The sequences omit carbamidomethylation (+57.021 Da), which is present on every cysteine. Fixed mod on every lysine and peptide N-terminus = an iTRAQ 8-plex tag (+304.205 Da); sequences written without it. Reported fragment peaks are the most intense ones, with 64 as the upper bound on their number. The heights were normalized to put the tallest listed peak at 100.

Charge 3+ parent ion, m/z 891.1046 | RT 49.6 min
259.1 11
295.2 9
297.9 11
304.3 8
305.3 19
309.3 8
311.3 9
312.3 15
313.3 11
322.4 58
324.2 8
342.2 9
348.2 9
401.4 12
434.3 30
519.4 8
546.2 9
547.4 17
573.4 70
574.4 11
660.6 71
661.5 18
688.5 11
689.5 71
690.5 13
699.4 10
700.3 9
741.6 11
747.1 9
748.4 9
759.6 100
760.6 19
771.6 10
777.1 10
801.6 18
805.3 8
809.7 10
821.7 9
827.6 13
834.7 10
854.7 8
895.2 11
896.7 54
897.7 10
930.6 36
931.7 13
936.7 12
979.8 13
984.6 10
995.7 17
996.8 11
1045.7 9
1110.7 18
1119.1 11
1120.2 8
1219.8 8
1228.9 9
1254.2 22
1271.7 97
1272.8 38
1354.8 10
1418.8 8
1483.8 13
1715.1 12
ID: ELLVHVEEM[Oxidation]PEDELDHNFR (prob. 99%)
Mass error: +0.6 ppm
Matched intensity: 64%
Precursor neutral mass: 2670.292 Da
Order taken from the database: P10-E11, H16-N17, F18-R19
Peak labels:
259.1 11 ?
295.2 9 ?
297.9 11 ?
304.3 8 y(2)-H2O
305.3 19 y(2)-NH3
309.3 8 ?
311.3 9 ?
312.3 15 ?
313.3 11 ?
322.4 58 y(2)
324.2 8 ?
342.2 9 ?
348.2 9 ?
401.4 12 y(6)^2+
434.3 30 b(1)
519.4 8 a(2)
546.2 9 ?
547.4 17 b(2)
573.4 70 y(4)
574.4 11 y(4) M+1
660.6 71 b(3)
661.5 18 b(3) M+1
688.5 11 y(5)
689.5 71 ?
690.5 13 ?
699.4 10 ?
700.3 9 ?
741.6 11 b(4)-H2O
747.1 9 y(18)^3+
748.4 9 ?
759.6 100 b(4)
760.6 19 b(4) M+1
771.6 10 ?
777.1 10 ?
801.6 18 y(6)
805.3 8 b(11)-H2O^2+
809.7 10 ?
821.7 9 ?
827.6 13 ?
834.7 10 ?
854.7 8 ?
895.2 11 ?
896.7 54 b(5)
897.7 10 b(5) M+1
930.6 36 y(7)
931.7 13 y(7) M+1
936.7 12 ?
979.8 13 ?
984.6 10 ?
995.7 17 b(6)
996.8 11 b(6) M+1
1045.7 9 y(8)
1110.7 18 ?
1119.1 11 ?
1120.2 8 ?
1219.8 8 ?
1228.9 9 ?
1254.2 22 ?
1271.7 97 y(10)
1272.8 38 y(10) M+1
1354.8 10 ?
1418.8 8 y(11)
1483.8 13 ?
1715.1 12 ?

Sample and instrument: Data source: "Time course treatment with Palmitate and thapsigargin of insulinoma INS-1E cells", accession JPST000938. Biological source: Rattus rattus. The sample: material: INS-1E insulinoma cells; strain: INS-1E. Peptides were produced with trypsin as the protease. The mass spectrometer used was LTQ Orbitrap Velos, with CID as the fragmentation method. Expect fragment mass errors of up to 0.5 m/z.